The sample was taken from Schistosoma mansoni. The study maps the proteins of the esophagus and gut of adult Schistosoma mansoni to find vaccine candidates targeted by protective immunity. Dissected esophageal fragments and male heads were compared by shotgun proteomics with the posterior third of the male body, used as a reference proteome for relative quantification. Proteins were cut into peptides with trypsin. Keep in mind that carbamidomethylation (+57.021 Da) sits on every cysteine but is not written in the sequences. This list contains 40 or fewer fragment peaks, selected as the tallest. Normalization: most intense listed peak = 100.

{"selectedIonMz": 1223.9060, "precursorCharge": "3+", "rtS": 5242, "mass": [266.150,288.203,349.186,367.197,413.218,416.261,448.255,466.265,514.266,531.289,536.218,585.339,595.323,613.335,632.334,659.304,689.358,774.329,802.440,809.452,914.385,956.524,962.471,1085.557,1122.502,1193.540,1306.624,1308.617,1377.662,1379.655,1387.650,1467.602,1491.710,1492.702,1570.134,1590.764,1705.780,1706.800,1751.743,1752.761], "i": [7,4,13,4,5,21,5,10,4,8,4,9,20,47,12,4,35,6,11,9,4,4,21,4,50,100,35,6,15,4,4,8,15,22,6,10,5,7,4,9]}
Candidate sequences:
1. FPPATVPVFEADDGTCLFDVNAIACCLGTDQLR (99%)
Modified residues: only the fixed ones
Molecular formula: C160H245N41O52S3
Calculated monoisotopic mass: 3668.6949 Da
Share of listed intensity explained: 86%
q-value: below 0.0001
From protein: Elongation factor 1-gamma, putative (G4LXB1)
Location: 50-82
Taxon: Schistosoma mansoni
Measured neutral mass: 3668.696 Da
Stretches of unproven order: F1-A4, P7-V8, A11-D19, L32-R33
Matched peaks: 266.150: y4^2, 288.203: y2, 367.197: int PPAT, 413.218: b4, 416.261: y3, 466.265: int PPATV, 514.266: b5, 531.289: y4, 536.218: int CLFD, 585.339: a6, 595.323: b6-H2O, 613.335: b6, 632.334: y5, 659.304: int PVFEAD, 689.358: y6, 802.440: y7, 809.452: b8, 956.524: b9, 962.471: y8, 1085.557: b10, 1122.502: y9, 1193.540: y10, 1306.624: y11, 1377.662: y12, 1491.710: y13, 1492.702: y13+i, 1590.764: y14